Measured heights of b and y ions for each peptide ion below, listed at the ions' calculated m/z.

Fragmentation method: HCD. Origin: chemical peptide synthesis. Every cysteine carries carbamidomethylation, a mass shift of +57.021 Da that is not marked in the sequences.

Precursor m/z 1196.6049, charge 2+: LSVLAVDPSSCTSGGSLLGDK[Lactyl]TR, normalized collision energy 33
175.1190 83 y1
201.1234 36 b2
300.1918 100 b3
476.2827 91 y3
484.3130 38 b5
648.3311 81 y5
761.4152 27 y6
1018.5527 33 y9
1075.5742 45 y10
1162.6062 51 y11
1263.6539 43 y12

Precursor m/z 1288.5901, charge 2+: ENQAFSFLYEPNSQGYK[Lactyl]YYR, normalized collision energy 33
175.1190 15 y1
244.0928 6 b2
338.1823 6 y2
372.1514 12 b3
443.1885 12 b4
501.2456 9 y3
590.2569 5 b5
701.3617 5 y4
921.4465 13 y6
1049.5051 5 y7
1136.5371 8 y8
1347.6328 100 y10
1476.6754 33 y11
1639.7388 30 y12
1752.8228 15 y13
1899.8912 7 y14
1986.9232 7 y15

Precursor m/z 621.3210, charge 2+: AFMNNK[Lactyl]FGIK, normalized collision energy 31
147.1128 60 y1
219.1128 97 b2
260.1969 13 y2
317.2183 32 y3
350.1533 4 b3
446.7480 1 y7^2+
463.2155 1 b7^2+
464.2867 45 y4
512.2682 17 y8^2+
578.2391 6 b5
664.4028 19 y5
778.3552 3 b6
778.4457 27 y6
892.4887 79 y7
982.4451 1 b8
1023.5292 100 y8
1170.5975 3 y9

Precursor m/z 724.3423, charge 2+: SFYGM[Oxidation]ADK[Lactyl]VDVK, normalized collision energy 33
147.1128 68 y1
235.1077 86 b2
246.1812 63 y2
361.2082 50 y3
398.1711 7 b3
455.1925 11 b4
460.2766 26 y4
497.2497 14 y8^2+
607.2921 14 y10^2+
660.3926 38 y5
775.4196 53 y6
846.4567 89 y7
993.4921 36 y8
1050.5135 100 y9
1213.5769 38 y10

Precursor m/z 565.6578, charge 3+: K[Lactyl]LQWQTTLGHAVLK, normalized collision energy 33
147.1128 71 y1
260.1969 56 y2
284.1843 19 y5^2+
312.6950 10 y6^2+
314.2074 90 b2
314.6763 18 b4^2+
359.2653 17 y3
369.2371 15 y7^2+
378.7056 8 b5^2+
419.7609 11 y8^2+
430.3024 38 y4
442.2660 81 b3
470.2847 9 y9^2+
567.3613 23 y5
624.3828 100 y6
627.3537 9 y11^2+
628.3453 38 b4
668.8541 9 b11^2+
691.3830 9 y12^2+
737.4669 72 y7
756.4039 9 b5
838.5145 62 y8
939.5622 93 y9
1067.6207 30 y10
1253.7001 12 y11

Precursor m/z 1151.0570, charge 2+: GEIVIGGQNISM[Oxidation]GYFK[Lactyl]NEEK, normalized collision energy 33
147.1128 3 y1
187.0713 22 b2
276.1554 9 y2
300.1554 100 b3
399.2238 42 b4
512.3079 5 b5
519.2409 24 y4
719.3570 18 y5
866.4254 32 y6
1029.4888 10 y7
1086.5103 25 y8
1233.5457 5 y9
1320.5776 28 y10
1433.6617 4 y11
1547.7046 5 y12
1732.7847 3 y14
1789.8062 10 y15

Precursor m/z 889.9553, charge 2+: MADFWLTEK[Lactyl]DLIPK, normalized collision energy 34
147.1128 23 y1
203.0849 30 b2
244.1656 100 y2
318.1118 66 b3
357.2496 17 y3
465.1802 5 b4
470.3337 5 y4
585.3607 5 y5
651.2595 9 b5
764.3436 6 b6
785.4767 8 y6
824.4351 4 y13^2+
914.5193 6 y7
1015.5670 25 y8
1128.6511 20 y9
1314.7303 8 y10

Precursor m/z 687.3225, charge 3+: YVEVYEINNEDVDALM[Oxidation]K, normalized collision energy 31
147.1128 100 y1
263.1390 48 b2
294.1482 31 y2
297.1518 10 y5^2+
346.6860 17 y6^2+
392.1816 85 b3
407.2323 10 y3
478.2694 43 y4
491.2500 11 b4
525.7422 4 y9^2+
582.7637 4 y10^2+
593.2963 35 y5
654.3134 10 b5
692.3647 49 y6
783.3560 19 b6
785.3587 2 y13^2+
807.3917 36 y7
896.4400 23 b7
936.4343 24 y8
1010.4829 5 b8
1050.4772 7 y9
1164.5201 31 y10

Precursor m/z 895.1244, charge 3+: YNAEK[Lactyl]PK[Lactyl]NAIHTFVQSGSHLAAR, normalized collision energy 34
175.1190 11 y1
246.1561 4 y2
278.1135 47 b2
317.1932 8 y3
349.1506 23 b3
430.2773 5 y4
478.1932 9 b4
513.2780 2 y10^2+
567.3362 5 y5
678.3093 4 b5
705.8655 7 y13^2+
711.3896 8 y7
762.4075 2 y14^2+
798.4217 24 y8
854.9475 9 y16^2+
926.4802 29 y9
955.0056 7 y17^2+
1003.5320 100 y18^2+
1025.5487 20 y10
1103.5900 18 y19^2+
1168.1113 6 y20^2+
1172.6171 21 y11
1203.6299 10 y21^2+
1273.6423 29 b10
1273.6648 29 y12
1410.7012 41 b11
1410.7236 41 y13
1523.8077 8 y14
1594.8448 3 y15
1708.8878 7 y16

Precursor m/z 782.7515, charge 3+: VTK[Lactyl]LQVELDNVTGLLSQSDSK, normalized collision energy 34
147.1128 7 y1
201.1234 19 b2
234.1448 24 y2
349.1718 9 y3
371.2289 7 b6^2+
401.2395 22 b3
435.7502 5 b7^2+
436.2038 26 y4
514.3235 21 b4
564.2624 18 y5
606.8271 6 b10^2+
642.3821 30 b5
651.2944 83 y6
656.3614 9 b11^2+
741.4505 27 b6
764.3785 59 y7
803.4020 3 y15^2+
870.4931 25 b7
877.4625 14 y8
934.4840 66 y9
983.5771 5 b8
1035.5317 100 y10
1098.6041 7 b9
1134.6001 7 y11
1212.6471 11 b10
1248.6431 4 y12
1311.7155 5 b11
1363.6699 3 y13

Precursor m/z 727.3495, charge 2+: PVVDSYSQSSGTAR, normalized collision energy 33
175.1190 14 y1
197.1284 79 b2
296.1969 13 b3
404.2252 3 y4
411.2238 15 b4
491.2572 7 y5
498.2558 6 b5
578.2892 15 y6
706.3478 18 y7
793.3799 51 y8
956.4432 29 y9
1043.4752 46 y10
1158.5022 74 y11
1257.5706 100 y12
1356.6390 14 y13

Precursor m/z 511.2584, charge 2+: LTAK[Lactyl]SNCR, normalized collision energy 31
175.1190 89 y1
215.1390 100 b2
286.1761 4 b3
368.6740 8 y5^2+
573.3243 27 b5
687.3672 3 b6

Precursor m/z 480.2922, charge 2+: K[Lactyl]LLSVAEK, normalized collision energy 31
147.1128 41 y1
276.1554 10 y2
314.2074 24 b2
347.1925 20 y3
407.2395 1 b7^2+
427.2915 7 b3
446.2609 8 y4
514.3235 5 b4
533.2930 44 y5
613.3920 1 b5
646.3770 100 y6
759.4611 38 y7
813.4716 1 b7